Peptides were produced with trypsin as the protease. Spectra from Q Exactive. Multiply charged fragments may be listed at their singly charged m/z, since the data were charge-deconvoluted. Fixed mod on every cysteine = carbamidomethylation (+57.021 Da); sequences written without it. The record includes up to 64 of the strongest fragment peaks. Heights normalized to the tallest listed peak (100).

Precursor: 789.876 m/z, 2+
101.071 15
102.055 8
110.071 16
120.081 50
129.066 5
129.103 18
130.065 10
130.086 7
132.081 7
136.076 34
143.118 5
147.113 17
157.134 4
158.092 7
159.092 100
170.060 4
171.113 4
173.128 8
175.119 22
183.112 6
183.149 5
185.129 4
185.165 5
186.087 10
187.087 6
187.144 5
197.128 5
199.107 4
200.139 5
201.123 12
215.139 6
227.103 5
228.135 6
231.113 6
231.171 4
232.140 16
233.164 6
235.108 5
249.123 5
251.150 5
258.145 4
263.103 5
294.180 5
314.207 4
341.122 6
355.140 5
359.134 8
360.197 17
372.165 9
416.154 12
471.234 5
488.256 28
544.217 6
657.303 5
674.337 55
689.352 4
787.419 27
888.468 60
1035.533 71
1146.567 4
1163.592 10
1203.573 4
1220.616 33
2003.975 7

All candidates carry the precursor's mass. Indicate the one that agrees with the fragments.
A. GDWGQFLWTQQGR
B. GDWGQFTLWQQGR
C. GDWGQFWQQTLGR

It is B, GDWGQFTLWQQGR. Matched b and y ions: 11 for A, 13 for B and 9 for C.

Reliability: almost certain
Annotated peaks: 175.119 [y1 +R], 232.140 [y2 +G], 360.197 [y3 +Q], 488.256 [y4 +Q], 674.337 [y5 +W], 787.419 [y6 +L], 888.468 [y7 +T], 1035.533 [y8 +F], 1163.592 [y9 +Q], 1220.616 [y10 +G], 359.134 [b3 +GDW], 416.154 [b4 +G], 544.217 [b5 +Q], 158.092 [y1-NH3], 471.234 [y4-NH3], 657.303 [y5-NH3], 1146.567 [y9-NH3], 341.122 [b3-H2O], 186.087 [internal GQ], 187.144 [internal TL-CO], 197.128 [internal TL-H2O], 215.139 [internal TL], 231.113 [internal FT-H2O], 249.123 [internal FT], 372.165 [internal WGQ], 101.071 [immonium Q], 120.081 [immonium F], 159.092 [immonium W]